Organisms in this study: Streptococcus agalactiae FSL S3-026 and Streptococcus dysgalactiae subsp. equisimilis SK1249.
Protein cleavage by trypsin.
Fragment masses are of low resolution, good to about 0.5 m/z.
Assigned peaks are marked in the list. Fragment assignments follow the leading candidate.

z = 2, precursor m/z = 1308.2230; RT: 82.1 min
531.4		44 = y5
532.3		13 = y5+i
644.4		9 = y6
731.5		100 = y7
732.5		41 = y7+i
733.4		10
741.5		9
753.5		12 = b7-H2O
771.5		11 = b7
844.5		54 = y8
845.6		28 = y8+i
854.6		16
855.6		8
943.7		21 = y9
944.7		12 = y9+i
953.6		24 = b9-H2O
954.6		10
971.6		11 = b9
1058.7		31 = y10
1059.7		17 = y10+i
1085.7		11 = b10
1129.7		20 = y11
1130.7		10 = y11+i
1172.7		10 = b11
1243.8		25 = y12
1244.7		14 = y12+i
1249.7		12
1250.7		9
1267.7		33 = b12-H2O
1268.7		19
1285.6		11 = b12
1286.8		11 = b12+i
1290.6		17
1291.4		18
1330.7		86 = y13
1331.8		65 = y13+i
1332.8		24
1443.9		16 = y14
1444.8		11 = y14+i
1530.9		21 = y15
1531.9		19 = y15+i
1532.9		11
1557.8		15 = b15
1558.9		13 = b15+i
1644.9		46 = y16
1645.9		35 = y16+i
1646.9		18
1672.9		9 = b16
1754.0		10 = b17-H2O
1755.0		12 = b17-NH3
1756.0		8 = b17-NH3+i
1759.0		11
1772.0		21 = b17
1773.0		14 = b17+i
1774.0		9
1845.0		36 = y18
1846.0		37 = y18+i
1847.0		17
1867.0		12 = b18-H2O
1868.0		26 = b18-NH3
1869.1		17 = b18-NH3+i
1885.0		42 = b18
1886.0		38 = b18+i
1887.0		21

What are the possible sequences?
TTVQELVSLNSISNADVISIGDVLK
Certainty: 90%
Could also be: none

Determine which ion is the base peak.
That's y7 at m/z 731.5, in other words the last 7 residues (SIGDVLK), charge 1+.

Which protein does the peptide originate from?
Aggregation promoting factor (cwlS, A0A0H1MGJ8, Streptococcus agalactiae), residues 53 to 77; it is shared, with other genes numbering 1.